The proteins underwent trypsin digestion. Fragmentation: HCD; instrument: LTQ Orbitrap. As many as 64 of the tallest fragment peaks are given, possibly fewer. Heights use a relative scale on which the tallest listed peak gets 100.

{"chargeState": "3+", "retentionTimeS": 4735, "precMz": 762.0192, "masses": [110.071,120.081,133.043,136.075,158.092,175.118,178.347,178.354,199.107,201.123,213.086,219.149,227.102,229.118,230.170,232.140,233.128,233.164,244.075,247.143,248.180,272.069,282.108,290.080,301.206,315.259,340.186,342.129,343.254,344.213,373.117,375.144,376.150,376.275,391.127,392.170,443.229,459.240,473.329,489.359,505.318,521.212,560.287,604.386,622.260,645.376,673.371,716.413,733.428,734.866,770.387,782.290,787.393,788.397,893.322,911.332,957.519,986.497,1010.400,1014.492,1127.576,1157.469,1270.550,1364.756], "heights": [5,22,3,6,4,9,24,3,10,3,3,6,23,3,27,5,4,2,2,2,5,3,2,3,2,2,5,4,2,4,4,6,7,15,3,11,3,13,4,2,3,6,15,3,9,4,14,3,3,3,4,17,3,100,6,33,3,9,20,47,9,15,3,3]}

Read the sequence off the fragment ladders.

The neutral mass calculated from the precursor m/z 762.0192 and charge 3+ is 2283.036 Da.

Start at 19.018 (water plus a proton) and follow the y series from the C-terminus:
y1 175.118: +156.100 = R
y2 232.140: +57.022 = G
y3 392.170: +160.030 = C(+57.02)
y4 521.212: +129.042 = E
y5 622.260: +101.048 = T
y6 782.290: +160.030 = C(+57.02)
y7 911.332: +129.042 = E
y8 1010.400: +99.068 = V
y9 1157.469: +147.069 = F
y10 1270.550: +113.081 = L/I
MH+ exceeds the last y ion by 1013.49, corresponding to an unassigned stretch

b series | from N-terminus | start H+ (1.007):
b1 344.213: +343.206 = N with the terminal +229.16
b2 459.240: +115.027 = D
b3 560.287: +101.047 = T
b4 673.371: +113.084 = L/I
b5 788.397: +115.026 = D
b7 1014.492: +226.095 = a gap that could be E + P
b8 1127.576: +113.084 = L/I

Combined: [+229.1629]-NDTLD<gap 226.095>LFVEC[+57.0215]TEC[+57.0215]GR. These steps give only the mass of each gap. L stands for leucine or isoleucine, which have the same mass.

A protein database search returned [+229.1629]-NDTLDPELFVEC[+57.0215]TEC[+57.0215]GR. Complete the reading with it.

226.095: PE, 226.095 by calculation
Peptide mass: 2283.035 Da (calculated).

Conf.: high, 99%
Peak identities: b5 (788.397), b7 (1014.492), y7 (911.332), tag ion (230.170), int(PE) (227.102), imm. F (120.081), y8 (1010.400), y6 (782.290), y9 (1157.469), b3 (560.287), b4 (673.371), b2 (459.240), y3 (392.170), int(PE-CO) (199.107), y5 (622.260), y1 (175.118), b8 (1127.576), a7 (986.497), int(FV-CO) (219.149), y4 (521.212), y3-NH3 (375.144), y7-H2O (893.322), int(PEL) (340.186), y2 (232.140), b1 (344.213), a4 (645.376), y1-NH3 (158.092), int(DPE) (342.129), b5-H2O (770.387), int(EC[+57.0215]T-H2O) (373.117), imm. C(cam) (133.043), int(LD) (229.118), y10 (1270.550), int(DP) (213.086), int(LD-CO) (201.123), int(EC[+57.0215]T) (391.127), int(EC[+57.0215]-H2O) (272.069), int(EC[+57.0215]) (290.080), int(FV) (247.143)